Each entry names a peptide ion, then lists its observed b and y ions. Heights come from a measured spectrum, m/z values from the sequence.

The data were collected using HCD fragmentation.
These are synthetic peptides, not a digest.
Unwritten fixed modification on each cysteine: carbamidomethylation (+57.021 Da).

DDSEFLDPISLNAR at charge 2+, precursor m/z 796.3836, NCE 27
-----
175.119;20 = y1
231.061;70 = b2
246.156;20 = y2
318.093;70 = b3
360.199;60 = y3
385.730;20 = y7(2+)
447.136;150 = b4
473.283;40 = y4
560.315;150 = y5
573.319;10 = y10(2+)
594.204;160 = b5
673.399;20 = y6
707.288;70 = b6
770.452;999 = y7
822.315;40 = b7
885.479;609 = y8
998.563;360 = y9
1032.452;20 = b9
1145.631;230 = y10
1274.674;20 = y11
-----

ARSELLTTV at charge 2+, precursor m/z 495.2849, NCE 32
-----
118.086;300 = y1
219.134;729 = y2
228.146;30 = b2
279.156;10 = b5(2+)
315.178;20 = b3
320.182;50 = y3
335.698;20 = b6(2+)
386.222;60 = b7(2+)
436.745;20 = b8(2+)
444.220;260 = b4
557.304;759 = b5
670.388;999 = b6
771.436;519 = b7
872.484;220 = b8
-----

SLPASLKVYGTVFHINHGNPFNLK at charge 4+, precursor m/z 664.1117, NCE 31
-----
147.113;450 = y1
201.123;799 = b2
260.197;183 = y2
261.158;166 = y4(2+)
298.176;83 = b3
309.684;67 = y5(2+)
369.213;250 = b4
374.240;166 = y3
456.245;50 = b5
463.746;117 = y8(2+)
479.918;50 = y12(3+)
508.792;50 = b10(2+)
520.767;100 = y9(2+)
565.630;83 = y15(3+)
577.309;183 = y10(2+)
618.361;450 = y5
619.985;50 = y16(3+)
622.340;33 = b17(3+)
641.348;50 = b18(3+)
645.839;233 = y11(2+)
695.706;83 = y18(3+)
719.373;333 = y12(2+)
732.404;283 = y6
733.401;133 = y19(3+)
762.411;300 = y20(3+)
768.907;133 = y13(2+)
786.090;266 = y21(3+)
789.425;333 = y7
818.441;999 = y22(3+)
836.445;50 = b23(3+)
847.942;533 = y15(2+)
926.484;133 = y8
929.473;483 = y16(2+)
979.008;266 = y17(2+)
1040.527;183 = y9
1043.055;83 = y18(2+)
1143.113;50 = y20(2+)
1153.611;83 = y10
1290.670;50 = y11
-----